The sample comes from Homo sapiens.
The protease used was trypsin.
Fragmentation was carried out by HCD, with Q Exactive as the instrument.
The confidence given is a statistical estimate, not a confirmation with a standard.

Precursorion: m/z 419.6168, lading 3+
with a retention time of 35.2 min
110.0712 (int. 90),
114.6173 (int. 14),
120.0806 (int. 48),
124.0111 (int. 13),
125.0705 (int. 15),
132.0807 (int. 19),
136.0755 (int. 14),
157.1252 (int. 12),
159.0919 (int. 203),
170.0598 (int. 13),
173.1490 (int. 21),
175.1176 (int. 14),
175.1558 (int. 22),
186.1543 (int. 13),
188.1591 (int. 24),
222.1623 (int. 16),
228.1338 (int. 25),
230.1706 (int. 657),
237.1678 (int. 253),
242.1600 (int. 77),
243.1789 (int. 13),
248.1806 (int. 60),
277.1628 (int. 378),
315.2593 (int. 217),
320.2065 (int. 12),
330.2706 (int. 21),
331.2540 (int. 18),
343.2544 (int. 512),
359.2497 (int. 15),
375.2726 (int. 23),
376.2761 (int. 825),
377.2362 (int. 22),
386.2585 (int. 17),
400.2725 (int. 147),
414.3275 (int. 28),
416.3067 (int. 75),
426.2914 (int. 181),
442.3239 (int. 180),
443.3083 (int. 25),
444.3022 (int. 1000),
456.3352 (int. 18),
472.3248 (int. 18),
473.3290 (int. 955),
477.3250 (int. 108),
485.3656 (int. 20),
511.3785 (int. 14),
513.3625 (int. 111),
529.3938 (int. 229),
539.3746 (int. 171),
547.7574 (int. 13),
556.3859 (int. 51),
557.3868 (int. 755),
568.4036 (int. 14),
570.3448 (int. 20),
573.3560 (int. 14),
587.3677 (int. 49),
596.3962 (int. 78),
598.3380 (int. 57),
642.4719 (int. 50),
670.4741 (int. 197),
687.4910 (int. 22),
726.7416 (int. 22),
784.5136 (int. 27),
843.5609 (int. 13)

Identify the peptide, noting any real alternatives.
#1 (tmt)-LTLLNPK(tmt) | 0.95

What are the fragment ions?
mz,ion
376.28,y1
473.33,y2
237.17,y2²⁺
587.37,y3
343.25,b1
444.30,b2
557.39,b3
670.47,b4
784.51,b5
359.25,y1-NH3
570.34,y3-NH3
426.29,b2-H2O
539.37,b3-H2O
315.26,a1
416.31,a2
529.39,a3
642.47,a4
228.13,internal-LN
230.17,cleaved tag

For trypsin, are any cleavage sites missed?
None were missed.

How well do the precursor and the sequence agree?
The m/z should be 419.6163 in theory, so the error is +1.3 ppm.